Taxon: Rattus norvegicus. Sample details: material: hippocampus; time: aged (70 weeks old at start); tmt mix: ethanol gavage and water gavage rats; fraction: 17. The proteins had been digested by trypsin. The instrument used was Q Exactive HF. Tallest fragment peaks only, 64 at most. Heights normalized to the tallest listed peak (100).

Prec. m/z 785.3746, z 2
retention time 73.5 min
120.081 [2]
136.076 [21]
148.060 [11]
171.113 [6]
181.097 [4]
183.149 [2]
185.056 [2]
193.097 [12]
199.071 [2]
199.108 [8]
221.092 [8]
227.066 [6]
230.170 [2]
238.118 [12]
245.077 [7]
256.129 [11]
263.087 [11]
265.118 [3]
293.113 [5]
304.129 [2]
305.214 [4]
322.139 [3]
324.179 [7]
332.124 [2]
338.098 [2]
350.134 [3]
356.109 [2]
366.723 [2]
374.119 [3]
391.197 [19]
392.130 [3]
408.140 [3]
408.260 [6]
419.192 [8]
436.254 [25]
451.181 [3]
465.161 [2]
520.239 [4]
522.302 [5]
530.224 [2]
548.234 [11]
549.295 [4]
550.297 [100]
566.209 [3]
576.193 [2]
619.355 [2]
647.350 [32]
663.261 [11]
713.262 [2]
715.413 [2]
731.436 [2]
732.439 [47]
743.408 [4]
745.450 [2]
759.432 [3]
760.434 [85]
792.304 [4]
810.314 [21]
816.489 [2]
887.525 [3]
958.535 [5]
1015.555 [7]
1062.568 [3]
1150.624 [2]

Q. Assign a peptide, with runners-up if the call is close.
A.
#1 (+304.21)-MNPLPTGYEDE: 99%

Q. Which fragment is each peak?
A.
ion	m/z
b2	550.297
b4	760.434
a4	732.439
b3	647.350
b1	436.254
y7	810.314
Y immonium	136.076
GY-CO internal	193.097
PTG-H2O internal	238.118
PTGYED internal	663.261
PTG internal	256.129
y1	148.060
y2	263.087
PTGYE internal	548.234
PT internal	199.108
PTGY internal	419.192
GY internal	221.092
y2-H2O	245.077
b7	1015.555
PT-CO internal	171.113
a1	408.260
YE internal	293.113
a2	522.302
b6	958.535
whole tag	305.214
PT-H2O internal	181.097
b4-NH3	743.408
y7-H2O	792.304
YE-CO internal	265.118
y3-H2O	374.119
y3	392.130
YED internal	408.140
TGY internal	322.139
TGYE internal	451.181
GYE internal	350.134
GYED internal	465.161
a3	619.355
y6	713.262
GYE-H2O internal	332.124
TGY-H2O internal	304.129